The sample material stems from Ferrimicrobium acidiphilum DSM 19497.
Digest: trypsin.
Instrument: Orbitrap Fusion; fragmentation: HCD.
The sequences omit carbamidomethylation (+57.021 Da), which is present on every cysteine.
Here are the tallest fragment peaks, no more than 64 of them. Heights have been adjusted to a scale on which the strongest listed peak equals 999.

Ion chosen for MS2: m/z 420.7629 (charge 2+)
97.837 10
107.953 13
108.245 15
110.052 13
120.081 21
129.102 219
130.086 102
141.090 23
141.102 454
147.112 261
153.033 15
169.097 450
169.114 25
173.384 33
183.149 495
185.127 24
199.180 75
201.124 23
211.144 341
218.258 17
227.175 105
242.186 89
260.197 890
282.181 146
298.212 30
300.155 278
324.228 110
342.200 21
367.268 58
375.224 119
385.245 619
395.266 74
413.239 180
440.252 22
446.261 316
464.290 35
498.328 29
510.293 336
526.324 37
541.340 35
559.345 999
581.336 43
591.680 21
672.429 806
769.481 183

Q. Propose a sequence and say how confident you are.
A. APILADLK (99%)

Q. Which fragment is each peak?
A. [(129.10, "y1-H2O+"), (130.09, "y1-NH3+"), (141.10, "a2+"), (147.11, "y1+"), (169.10, "b2+"), (183.15, "internal PI-CO"), (185.13, "internal LA"), (199.18, "internal IL-CO"), (211.14, "internal PI"), (227.18, "internal IL"), (242.19, "y2-H2O+"), (260.20, "y2+"), (282.18, "b3+"), (298.21, "internal ILA"), (300.16, "internal LAD"), (324.23, "internal PIL"), (367.27, "a4+"), (375.22, "y3+"), (385.25, "y7++"), (395.27, "b4+"), (413.24, "internal ILAD"), (446.26, "y4+"), (510.29, "internal PILAD"), (541.34, "y5-H2O+"), (559.35, "y5+"), (581.34, "b6+"), (672.43, "y6+"), (769.48, "y7+")]